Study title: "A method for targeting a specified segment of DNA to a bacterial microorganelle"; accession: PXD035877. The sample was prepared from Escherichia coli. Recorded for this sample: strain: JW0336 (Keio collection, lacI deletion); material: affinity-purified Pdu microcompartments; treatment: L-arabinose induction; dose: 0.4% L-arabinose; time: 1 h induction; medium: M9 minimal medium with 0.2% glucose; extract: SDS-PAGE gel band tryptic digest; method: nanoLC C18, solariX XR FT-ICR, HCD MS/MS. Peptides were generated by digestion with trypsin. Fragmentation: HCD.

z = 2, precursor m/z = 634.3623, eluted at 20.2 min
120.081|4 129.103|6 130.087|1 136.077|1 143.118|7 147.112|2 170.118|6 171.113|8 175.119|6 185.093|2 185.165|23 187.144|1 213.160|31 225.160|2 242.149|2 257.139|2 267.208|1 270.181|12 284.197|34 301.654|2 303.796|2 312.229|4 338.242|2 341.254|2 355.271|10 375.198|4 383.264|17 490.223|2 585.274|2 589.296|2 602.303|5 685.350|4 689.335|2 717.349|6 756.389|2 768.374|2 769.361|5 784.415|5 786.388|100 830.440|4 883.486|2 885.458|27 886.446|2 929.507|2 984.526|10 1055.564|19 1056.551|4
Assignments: 175.119 (y1), 602.303 (y5), 689.335 (y6), 786.388 (y7), 885.458 (y8), 984.526 (y9), 1055.564 (y10), 213.160 (b2), 284.197 (b3), 383.264 (b4), 585.274 (y5-NH3), 768.374 (y7-H2O), 769.361 (y7-NH3), 185.165 (a2), 355.271 (a4), 143.118 (int. VA-CO), 171.113 (int. VA), 185.093 (int. PS), 270.181 (int. VAV)
Peptide matches:
  LVAVVPSPSWGR 0.99
Modifications: none
Formula: C59H94N16O15
Calculated monoisotopic mass: 1266.7085 Da
Precursor mass error: +1.3 ppm
Explained intensity: 80%
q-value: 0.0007
Taxon: Escherichia coli
Neutral mass: 1266.710 Da
Stretches of unproven order: L1-V2, P8-G11